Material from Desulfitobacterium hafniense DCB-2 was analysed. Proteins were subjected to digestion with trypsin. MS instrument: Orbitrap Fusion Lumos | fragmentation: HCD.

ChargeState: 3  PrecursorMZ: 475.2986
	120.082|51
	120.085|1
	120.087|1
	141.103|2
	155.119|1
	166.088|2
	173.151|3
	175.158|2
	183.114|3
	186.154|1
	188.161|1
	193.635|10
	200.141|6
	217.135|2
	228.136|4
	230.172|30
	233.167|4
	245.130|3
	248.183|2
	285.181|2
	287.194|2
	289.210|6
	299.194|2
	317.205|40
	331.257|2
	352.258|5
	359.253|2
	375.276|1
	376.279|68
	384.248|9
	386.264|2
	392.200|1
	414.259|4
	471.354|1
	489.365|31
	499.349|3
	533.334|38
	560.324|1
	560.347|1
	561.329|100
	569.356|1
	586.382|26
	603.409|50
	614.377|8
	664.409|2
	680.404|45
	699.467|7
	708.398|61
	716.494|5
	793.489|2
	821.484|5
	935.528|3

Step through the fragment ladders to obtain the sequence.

Converting the precursor at m/z 475.2986 (3+) to neutral mass gives 1422.874 Da.

y series, C-terminal end first, starting from the mass of water plus a proton (19.018):
y1 376.279: +357.261 = K(+229.16)
y2 489.365: +113.086 = L/I
y3 603.409: +114.044 = N
y4 716.494: +113.085 = L/I
How far from the last y ion to MH+? 707.39 = a gap, left open

We read the b series from the N-terminus, starting from a proton (1.007):
b1 317.205: +316.198 = S with the terminal +229.16
b2 414.259: +97.054 = P
b3 561.329: +147.070 = F
b4 708.398: +147.069 = F
b5 821.484: +113.086 = L/I
b6 935.528: +114.044 = N
From: last b ion; to: whole peptide (MH+ - H2O); difference: 470.34 = a gap that fits K(+229.16) + L/I (order open)

The peptide in the match is [+229.1629]-SPFFINLK[+229.1629], at 1422.864 Da by calculation. These steps cannot tell L from I.

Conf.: 0.99
Fragment annotation: b3 561.329 | y1 376.279 | b4 708.398 | immonium F 120.082 | y3 603.409 | a4 680.404 | b1 317.205 | a3 533.334 | y2 489.365 | tag ion 230.172 | y3-NH3 586.382 | y4-NH3 699.467 | int(IN-CO) 200.141 | a1 289.210 | y4 716.494 | b5 821.484 | int(IN) 228.136 | b2 414.259 | b6 935.528 | int(PF) 245.130 | int(PF-CO) 217.135 | a5 793.489 | a2 386.264 | y1-NH3 359.253 | int(PFF) 392.200 | y2-H2O 471.354